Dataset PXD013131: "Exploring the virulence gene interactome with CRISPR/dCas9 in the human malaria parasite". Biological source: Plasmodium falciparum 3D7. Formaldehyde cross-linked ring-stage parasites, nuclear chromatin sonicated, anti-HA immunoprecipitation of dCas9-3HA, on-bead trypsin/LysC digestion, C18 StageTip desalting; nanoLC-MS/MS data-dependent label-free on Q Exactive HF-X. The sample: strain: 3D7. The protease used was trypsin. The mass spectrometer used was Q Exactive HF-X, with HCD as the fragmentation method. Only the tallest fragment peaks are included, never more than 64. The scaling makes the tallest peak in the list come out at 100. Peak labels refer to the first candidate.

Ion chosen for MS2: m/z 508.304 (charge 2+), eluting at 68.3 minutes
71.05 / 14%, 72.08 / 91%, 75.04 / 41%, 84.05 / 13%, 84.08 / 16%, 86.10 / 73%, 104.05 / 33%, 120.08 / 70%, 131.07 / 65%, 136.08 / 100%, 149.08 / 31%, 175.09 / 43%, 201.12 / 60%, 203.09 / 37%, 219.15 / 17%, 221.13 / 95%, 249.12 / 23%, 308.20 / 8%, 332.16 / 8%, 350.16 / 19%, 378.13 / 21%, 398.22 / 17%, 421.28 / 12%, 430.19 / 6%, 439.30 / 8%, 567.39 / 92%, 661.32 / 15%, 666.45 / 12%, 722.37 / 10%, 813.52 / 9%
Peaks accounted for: y5 567.39 | y6 +V 666.45 | y7 +F 813.52 | b2 +MA 203.09 | b3 +F 350.16 | a2 175.09 | int(PPI) 308.20 | int(PPII) 421.28 | imm V 72.08 | imm K-NH3 84.08 | imm L/I 86.10 | imm M 104.05 | imm F 120.08
Potential peptides:
1. MAFVPPIIK, 90%
Measured neutral mass: 1014.593 Da
Order not fixed by the main ion series: M1-A2, P5-K9